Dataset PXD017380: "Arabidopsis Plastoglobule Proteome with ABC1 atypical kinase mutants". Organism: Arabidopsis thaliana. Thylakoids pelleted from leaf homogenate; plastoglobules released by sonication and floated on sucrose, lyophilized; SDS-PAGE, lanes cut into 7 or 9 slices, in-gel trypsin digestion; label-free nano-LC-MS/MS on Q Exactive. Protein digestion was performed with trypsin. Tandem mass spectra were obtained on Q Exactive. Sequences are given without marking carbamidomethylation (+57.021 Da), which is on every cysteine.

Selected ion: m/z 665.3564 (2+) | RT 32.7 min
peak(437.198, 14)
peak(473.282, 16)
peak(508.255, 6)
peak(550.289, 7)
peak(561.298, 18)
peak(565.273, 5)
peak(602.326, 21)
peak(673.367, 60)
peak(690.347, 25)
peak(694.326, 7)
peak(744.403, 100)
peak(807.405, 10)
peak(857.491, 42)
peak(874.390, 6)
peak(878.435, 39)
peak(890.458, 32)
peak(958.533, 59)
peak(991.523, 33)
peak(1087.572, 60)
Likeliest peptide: EIETLAAENLAR - almost certain, 99%
Mods: none
Theoretical neutral mass: 1328.6936 Da
Share of listed intensity explained: 64%
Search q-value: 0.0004
Precursor neutral mass: 1328.698 Da
Fragment assignments: 473.282 y4, 602.326 y5, 673.367 y6, 744.403 y7, 857.491 y8, 958.533 y9, 1087.572 y10